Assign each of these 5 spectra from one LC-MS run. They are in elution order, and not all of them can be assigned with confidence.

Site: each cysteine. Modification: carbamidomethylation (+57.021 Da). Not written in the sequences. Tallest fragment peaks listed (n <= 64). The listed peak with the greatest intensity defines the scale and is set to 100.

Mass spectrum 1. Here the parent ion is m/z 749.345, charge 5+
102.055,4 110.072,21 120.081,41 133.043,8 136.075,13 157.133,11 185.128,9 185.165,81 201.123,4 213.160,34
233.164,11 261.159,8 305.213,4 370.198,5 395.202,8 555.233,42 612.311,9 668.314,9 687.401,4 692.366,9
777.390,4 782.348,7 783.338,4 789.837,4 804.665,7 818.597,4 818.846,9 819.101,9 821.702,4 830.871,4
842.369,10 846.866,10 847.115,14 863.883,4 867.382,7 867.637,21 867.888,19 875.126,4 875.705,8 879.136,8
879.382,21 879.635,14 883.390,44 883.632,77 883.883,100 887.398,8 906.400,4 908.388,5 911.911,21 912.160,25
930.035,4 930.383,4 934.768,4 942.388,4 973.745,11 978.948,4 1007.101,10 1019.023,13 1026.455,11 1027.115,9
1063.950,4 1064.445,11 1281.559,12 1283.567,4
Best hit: VLFLDHVMYTIHM[Oxidation]GCHGYRDPLECNICGYR, probability 45%; or VLFLDHVM[Oxidation]YTIHMGCHGYRDPLECNICGYR, probability 45%
Protein: Zinc finger protein Helios (IKZF2, Q9UKS7)
Precursor neutral mass: 3741.689 Da
Peak annotations, taking the likeliest candidate:
102.055,4 [immonium E] 110.072,21 [immonium H] 120.081,41 [immonium F] 133.043,8 [immonium C(cam)] 136.075,13 [immonium Y] 157.133,11 [?] 185.128,9 [?] 185.165,81 [a2] 201.123,4 [?] 213.160,34 [b2]
233.164,11 [?] 261.159,8 [?] 305.213,4 [?] 370.198,5 [?] 395.202,8 [y3] 555.233,42 [y4] 612.311,9 [?] 668.314,9 [y5] 687.401,4 [?] 692.366,9 [?]
777.390,4 [?] 782.348,7 [y6] 783.338,4 [?] 789.837,4 [?] 804.665,7 [?] 818.597,4 [?] 818.846,9 [?] 819.101,9 [?] 821.702,4 [?] 830.871,4 [?]
842.369,10 [?] 846.866,10 [?] 847.115,14 [?] 863.883,4 [?] 867.382,7 [?] 867.637,21 [?] 867.888,19 [?] 875.126,4 [?] 875.705,8 [y21^3+] 879.136,8 [?]
879.382,21 [?] 879.635,14 [?] 883.390,44 [?] 883.632,77 [?] 883.883,100 [?] 887.398,8 [?] 906.400,4 [?] 908.388,5 [?] 911.911,21 [?] 912.160,25 [?]
930.035,4 [?] 930.383,4 [?] 934.768,4 [?] 942.388,4 [y7] 973.745,11 [y23^3+] 978.948,4 [?] 1007.101,10 [?] 1019.023,13 [?] 1026.455,11 [?] 1027.115,9 [?]
1063.950,4 [y17^2+] 1064.445,11 [?] 1281.559,12 [y10] 1283.567,4 [?]

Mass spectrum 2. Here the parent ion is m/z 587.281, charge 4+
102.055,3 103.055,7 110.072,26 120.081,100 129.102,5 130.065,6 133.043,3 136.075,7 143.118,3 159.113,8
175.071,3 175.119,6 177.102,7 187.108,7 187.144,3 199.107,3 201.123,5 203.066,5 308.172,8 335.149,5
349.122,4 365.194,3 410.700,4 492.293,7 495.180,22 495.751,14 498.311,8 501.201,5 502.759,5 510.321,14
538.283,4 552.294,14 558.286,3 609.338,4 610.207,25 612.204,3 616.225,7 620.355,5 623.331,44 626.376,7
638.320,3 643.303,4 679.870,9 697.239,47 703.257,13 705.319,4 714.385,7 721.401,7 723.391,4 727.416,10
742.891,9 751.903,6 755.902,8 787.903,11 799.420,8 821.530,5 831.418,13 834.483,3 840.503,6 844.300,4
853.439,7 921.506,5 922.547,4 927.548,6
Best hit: GIHGMFPLHLAALSGFSDCCR, probability 99%
Explained intensity: 62%
Protein: Serine/threonine-protein phosphatase 6 regulatory ankyrin repeat subunit A (ANKRD28, O15084)
Precursor neutral mass: 2345.095 Da
Peak annotations:
102.055,3 [?] 103.055,7 [?] 110.072,26 [immonium H] 120.081,100 [immonium F] 129.102,5 [?] 130.065,6 [?] 133.043,3 [immonium C(cam)] 136.075,7 [?] 143.118,3 [a2] 159.113,8 [?]
175.071,3 [int SD-CO] 175.119,6 [y1] 177.102,7 [?] 187.108,7 [?] 187.144,3 [?] 199.107,3 [?] 201.123,5 [int LS] 203.066,5 [int SD] 308.172,8 [b3] 335.149,5 [y2]
349.122,4 [y5^2+] 365.194,3 [b4] 410.700,4 [?] 492.293,7 [?] 495.180,22 [y3] 495.751,14 [b9^2+] 498.311,8 [?] 501.201,5 [?] 502.759,5 [?] 510.321,14 [?]
538.283,4 [?] 552.294,14 [b10^2+] 558.286,3 [?] 609.338,4 [?] 610.207,25 [y4] 612.204,3 [?] 616.225,7 [?] 620.355,5 [?] 623.331,44 [b12^2+] 626.376,7 [?]
638.320,3 [?] 643.303,4 [b6] 679.870,9 [b13^2+] 697.239,47 [y5] 703.257,13 [?] 705.319,4 [?] 714.385,7 [b14-H2O^2+] 721.401,7 [?] 723.391,4 [b14^2+] 727.416,10 [?]
742.891,9 [b15-H2O^2+] 751.903,6 [b15^2+] 755.902,8 [?] 787.903,11 [?] 799.420,8 [?] 821.530,5 [?] 831.418,13 [?] 834.483,3 [?] 840.503,6 [?] 844.300,4 [y6]
853.439,7 [b8] 921.506,5 [?] 922.547,4 [?] 927.548,6 [?]

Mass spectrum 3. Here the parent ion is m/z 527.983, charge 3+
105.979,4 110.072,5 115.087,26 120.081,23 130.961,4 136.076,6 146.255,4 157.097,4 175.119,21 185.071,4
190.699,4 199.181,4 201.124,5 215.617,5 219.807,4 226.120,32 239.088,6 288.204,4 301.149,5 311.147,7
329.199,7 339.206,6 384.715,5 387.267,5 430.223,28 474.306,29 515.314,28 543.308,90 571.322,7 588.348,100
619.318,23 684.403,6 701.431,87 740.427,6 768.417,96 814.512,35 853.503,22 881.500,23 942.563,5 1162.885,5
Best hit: RLCLPQILNSVLR, probability 99%
Explained intensity: 82%
Protein: Ski oncogene (SKI, P12755)
Precursor neutral mass: 1580.927 Da
Peak annotations:
105.979,4 [?] 110.072,5 [?] 115.087,26 [?] 120.081,23 [?] 130.961,4 [?] 136.076,6 [?] 146.255,4 [?] 157.097,4 [?] 175.119,21 [y1] 185.071,4 [?]
190.699,4 [?] 199.181,4 [?] 201.124,5 [?] 215.617,5 [b3^2+] 219.807,4 [?] 226.120,32 [int PQ] 239.088,6 [?] 288.204,4 [y2] 301.149,5 [int NSV] 311.147,7 [?]
329.199,7 [?] 339.206,6 [int LPQ] 384.715,5 [b6^2+] 387.267,5 [y3] 430.223,28 [b3] 474.306,29 [y4] 515.314,28 [a4] 543.308,90 [b4] 571.322,7 [y5-NH3] 588.348,100 [y5]
619.318,23 [?] 684.403,6 [y6-NH3] 701.431,87 [y6] 740.427,6 [a6] 768.417,96 [b6] 814.512,35 [y7] 853.503,22 [a7] 881.500,23 [b7] 942.563,5 [y8] 1162.885,5 [?]

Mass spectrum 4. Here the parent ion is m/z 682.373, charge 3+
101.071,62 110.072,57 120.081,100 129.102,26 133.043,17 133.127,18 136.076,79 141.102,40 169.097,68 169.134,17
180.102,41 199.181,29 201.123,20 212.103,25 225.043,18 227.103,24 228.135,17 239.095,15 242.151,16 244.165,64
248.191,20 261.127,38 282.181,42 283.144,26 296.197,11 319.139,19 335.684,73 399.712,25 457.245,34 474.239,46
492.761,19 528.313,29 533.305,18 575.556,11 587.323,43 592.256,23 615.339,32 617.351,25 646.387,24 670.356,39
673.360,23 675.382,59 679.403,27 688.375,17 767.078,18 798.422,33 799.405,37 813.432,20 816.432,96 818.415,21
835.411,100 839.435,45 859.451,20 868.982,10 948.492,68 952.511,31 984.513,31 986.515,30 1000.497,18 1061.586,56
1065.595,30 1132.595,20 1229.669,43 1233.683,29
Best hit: LM[Oxidation]VNLTQPALLCFGNLPK, probability 99%
Explained intensity: 55%
Protein: Protein timeless homolog (TIMELESS, Q9UNS1)
Precursor neutral mass: 2044.097 Da
Peak annotations:
101.071,62 [immonium Q] 110.072,57 [?] 120.081,100 [immonium F] 129.102,26 [y1-H2O] 133.043,17 [immonium C(cam)] 133.127,18 [?] 136.076,79 [?] 141.102,40 [int PA-CO] 169.097,68 [int PA] 169.134,17 [?]
180.102,41 [?] 199.181,29 [?] 201.123,20 [?] 212.103,25 [?] 225.043,18 [?] 227.103,24 [?] 228.135,17 [int NL] 239.095,15 [?] 242.151,16 [?] 244.165,64 [y2]
248.191,20 [?] 261.127,38 [b2] 282.181,42 [int PAL] 283.144,26 [?] 296.197,11 [b3-CH4SO] 319.139,19 [int FGN] 335.684,73 [?] 399.712,25 [?] 457.245,34 [?] 474.239,46 [b4]
492.761,19 [?] 528.313,29 [y5] 533.305,18 [?] 575.556,11 [?] 587.323,43 [b5] 592.256,23 [?] 615.339,32 [y11^2+] 617.351,25 [?] 646.387,24 [?] 670.356,39 [b6-H2O]
673.360,23 [?] 675.382,59 [y6] 679.403,27 [?] 688.375,17 [b6] 767.078,18 [?] 798.422,33 [b7-H2O] 799.405,37 [b7-NH3] 813.432,20 [?] 816.432,96 [b7] 818.415,21 [?]
835.411,100 [y7] 839.435,45 [?] 859.451,20 [?] 868.982,10 [?] 948.492,68 [y8] 952.511,31 [?] 984.513,31 [b9] 986.515,30 [?] 1000.497,18 [?] 1061.586,56 [y9]
1065.595,30 [?] 1132.595,20 [?] 1229.669,43 [y11] 1233.683,29 [?]

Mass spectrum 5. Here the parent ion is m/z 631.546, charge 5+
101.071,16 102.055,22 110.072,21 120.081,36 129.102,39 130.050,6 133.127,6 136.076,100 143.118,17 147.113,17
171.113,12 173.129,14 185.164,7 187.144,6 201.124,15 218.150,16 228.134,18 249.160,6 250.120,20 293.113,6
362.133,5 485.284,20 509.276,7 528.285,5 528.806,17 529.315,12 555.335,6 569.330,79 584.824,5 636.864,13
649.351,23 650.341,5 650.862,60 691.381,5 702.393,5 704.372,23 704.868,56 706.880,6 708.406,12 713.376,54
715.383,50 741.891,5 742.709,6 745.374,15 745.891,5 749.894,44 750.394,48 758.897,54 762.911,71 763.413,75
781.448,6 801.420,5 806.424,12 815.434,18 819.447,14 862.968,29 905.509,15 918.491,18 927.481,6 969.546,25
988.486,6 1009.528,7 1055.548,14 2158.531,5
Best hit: KQAFRPQLPAYESLVQEIHHYVTSIAK, probability 99%
Explained intensity: 79%
Protein: Midasin (MDN1, Q9NU22)
Precursor neutral mass: 3152.694 Da
Peak annotations:
101.071,16 [immonium Q] 102.055,22 [immonium E] 110.072,21 [immonium H] 120.081,36 [b2-H2O^2+] 129.102,39 [y1-H2O] 130.050,6 [?] 133.127,6 [?] 136.076,100 [immonium Y] 143.118,17 [?] 147.113,17 [y1]
171.113,12 [?] 173.129,14 [?] 185.164,7 [?] 187.144,6 [?] 201.124,15 [y2-NH3] 218.150,16 [y2] 228.134,18 [int VQ] 249.160,6 [?] 250.120,20 [?] 293.113,6 [int YE]
362.133,5 [?] 485.284,20 [b8^2+] 509.276,7 [?] 528.285,5 [y9^2+] 528.806,17 [?] 529.315,12 [?] 555.335,6 [?] 569.330,79 [b10^2+] 584.824,5 [y10^2+] 636.864,13 [?]
649.351,23 [y11^2+] 650.341,5 [?] 650.862,60 [b11^2+] 691.381,5 [?] 702.393,5 [?] 704.372,23 [y12-H2O^2+] 704.868,56 [y12-NH3^2+] 706.880,6 [?] 708.406,12 [?] 713.376,54 [y12^2+]
715.383,50 [b12^2+] 741.891,5 [?] 742.709,6 [?] 745.374,15 [?] 745.891,5 [?] 749.894,44 [b13-H2O^2+] 750.394,48 [b13-NH3^2+] 758.897,54 [b13^2+] 762.911,71 [y13^2+] 763.413,75 [y13^2+ isotope]
781.448,6 [y7] 801.420,5 [?] 806.424,12 [b14-H2O^2+] 815.434,18 [b14^2+] 819.447,14 [y14^2+] 862.968,29 [y15^2+] 905.509,15 [?] 918.491,18 [y8] 927.481,6 [y16^2+] 969.546,25 [?]
988.486,6 [?] 1009.528,7 [?] 1055.548,14 [y9] 2158.531,5 [?]

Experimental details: The sample under study is from Homo sapiens. Experimental condition: extract: diGly (K-epsilon-GG) ubiquitin remnant enrichment; method: triplex SILAC (light/medium/heavy), basic reversed-phase fractionation, Q Exactive; silac mix: light DMSO, medium lenalidomide 1 uM, heavy lenalidomide 10 uM; fraction: 4. Digestion was done with trypsin. These are HCD spectra.